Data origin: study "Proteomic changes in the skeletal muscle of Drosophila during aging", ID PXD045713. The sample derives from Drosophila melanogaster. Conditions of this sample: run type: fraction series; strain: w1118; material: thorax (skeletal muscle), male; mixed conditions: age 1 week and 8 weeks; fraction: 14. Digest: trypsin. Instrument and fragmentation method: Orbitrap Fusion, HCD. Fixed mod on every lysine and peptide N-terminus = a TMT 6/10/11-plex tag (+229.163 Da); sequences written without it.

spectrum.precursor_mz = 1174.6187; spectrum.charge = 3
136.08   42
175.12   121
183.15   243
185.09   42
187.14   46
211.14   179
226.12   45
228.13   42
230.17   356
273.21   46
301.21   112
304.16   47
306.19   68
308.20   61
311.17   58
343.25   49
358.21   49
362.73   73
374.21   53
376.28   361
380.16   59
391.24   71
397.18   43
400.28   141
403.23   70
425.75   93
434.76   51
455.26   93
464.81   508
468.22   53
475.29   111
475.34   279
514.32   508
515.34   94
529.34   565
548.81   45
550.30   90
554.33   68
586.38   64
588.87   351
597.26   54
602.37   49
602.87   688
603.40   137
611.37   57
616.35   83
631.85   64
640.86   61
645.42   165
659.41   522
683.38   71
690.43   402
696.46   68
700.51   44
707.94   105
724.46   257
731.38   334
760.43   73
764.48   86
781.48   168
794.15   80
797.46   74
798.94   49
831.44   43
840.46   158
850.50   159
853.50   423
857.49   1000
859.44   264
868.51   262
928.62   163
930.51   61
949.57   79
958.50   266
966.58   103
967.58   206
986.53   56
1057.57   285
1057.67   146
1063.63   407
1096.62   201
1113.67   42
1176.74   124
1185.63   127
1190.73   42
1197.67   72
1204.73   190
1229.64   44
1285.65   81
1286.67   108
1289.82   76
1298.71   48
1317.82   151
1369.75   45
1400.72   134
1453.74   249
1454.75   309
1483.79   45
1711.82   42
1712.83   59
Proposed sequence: AVNPLGSVETTANLTIEEPAGGNAEPPLFVER
Match confidence: 0.99
Theoretical neutral mass: 3520.8252 Da
Explained intensity: 39%
Cleavages seen: 24 of 31
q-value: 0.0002
Source protein: Titin (sls, Q9I7U4)
Protein's organism: Drosophila melanogaster
Ion assignments: 175.12 -> y1; 304.16 -> y2; 403.23 -> y3; 550.30 -> y4; 760.43 -> y6; 857.49 -> y7; 986.53 -> y8; 1057.57 -> y9; 1285.65 -> y12; 1453.74 -> y14; 1711.82 -> y16; 301.21 -> b1; 400.28 -> b2; 514.32 -> b3; 611.37 -> b4; 724.46 -> b5; 781.48 -> b6; 868.51 -> b7; 967.58 -> b8; 1096.62 -> b9; 1197.67 -> b10; 1298.71 -> b11; 1369.75 -> b12; 1483.79 -> b13; 840.46 -> y7-NH3; 850.50 -> b7-H2O; 949.57 -> b8-H2O; 273.21 -> a1; 696.46 -> a5; 226.12 -> internal PAG; 308.20 -> internal PPL; 311.17 -> internal VNP; 358.21 -> internal PLF; 397.18 -> internal PAGGN; 455.26 -> internal PPLF; 468.22 -> internal PAGGNA; 554.33 -> internal PPLFV; 683.38 -> internal PPLFVE; 230.17 -> whole tag; 1454.75 -> y14+i; 1712.83 -> y16+i